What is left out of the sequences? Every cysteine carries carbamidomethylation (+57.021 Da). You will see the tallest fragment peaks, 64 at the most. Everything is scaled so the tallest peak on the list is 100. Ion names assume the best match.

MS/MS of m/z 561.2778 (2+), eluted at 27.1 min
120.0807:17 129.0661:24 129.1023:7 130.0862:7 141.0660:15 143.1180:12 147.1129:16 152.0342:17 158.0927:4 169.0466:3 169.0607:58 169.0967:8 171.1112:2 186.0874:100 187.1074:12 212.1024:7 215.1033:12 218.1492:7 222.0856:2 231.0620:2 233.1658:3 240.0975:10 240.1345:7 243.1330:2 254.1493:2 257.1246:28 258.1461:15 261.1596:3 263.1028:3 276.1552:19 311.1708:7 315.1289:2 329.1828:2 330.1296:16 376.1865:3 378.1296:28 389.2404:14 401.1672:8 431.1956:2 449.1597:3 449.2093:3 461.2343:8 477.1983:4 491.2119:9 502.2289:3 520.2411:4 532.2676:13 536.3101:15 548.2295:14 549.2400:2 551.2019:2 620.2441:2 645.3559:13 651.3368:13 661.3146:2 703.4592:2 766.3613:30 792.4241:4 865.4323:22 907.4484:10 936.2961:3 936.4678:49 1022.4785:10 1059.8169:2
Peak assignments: 147.1129 = y1 +K | 276.1552 = y2 +E | 389.2404 = y3 +I | 536.3101 = y4 +F | 651.3368 = y5 +D | 766.3613 = y6 +D | 865.4323 = y7 +V | 936.4678 = y8 +A | 186.0874 = b2 +GQ | 257.1246 = b3 +A | 129.1023 = y1-H2O | 130.0862 = y1-NH3 | 258.1461 = y2-H2O | 169.0607 = b2-NH3 | 240.0975 = b3-NH3 | 158.0927 = a2 | 143.1180 = int AV-CO | 171.1112 = int AV | 187.1074 = int VD-CO | 215.1033 = int VD | 231.0620 = int DD | 233.1658 = int FI-CO | 243.1330 = int IE | 261.1596 = int FI | 263.1028 = int DF | 330.1296 = int VDD | 376.1865 = int DFI | 378.1296 = int DDF | 401.1672 = int AVDD | 477.1983 = int VDDF | 491.2119 = int DDFI | 120.0807 = imm(F)
Best hit: GQAVDDFIEK (prob. 99%)
Formula: C49H76N12O18 | Calculated mass: 1120.5401 Da | Explained intensity: 73% | Backbone bonds with an ion: 8 of 9 | Residues the ladder does not order: G1-Q2

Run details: Sample: Homo sapiens. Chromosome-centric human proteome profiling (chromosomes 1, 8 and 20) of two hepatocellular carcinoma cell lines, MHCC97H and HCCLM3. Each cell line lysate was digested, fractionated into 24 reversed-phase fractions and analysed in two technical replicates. Conditions of this sample: run type: fraction series; strain: HCCLM3; material: cells; health: hepatocellular carcinoma; method: Q Exactive, data-dependent LC-MS/MS. Which fragmentation method? HCD.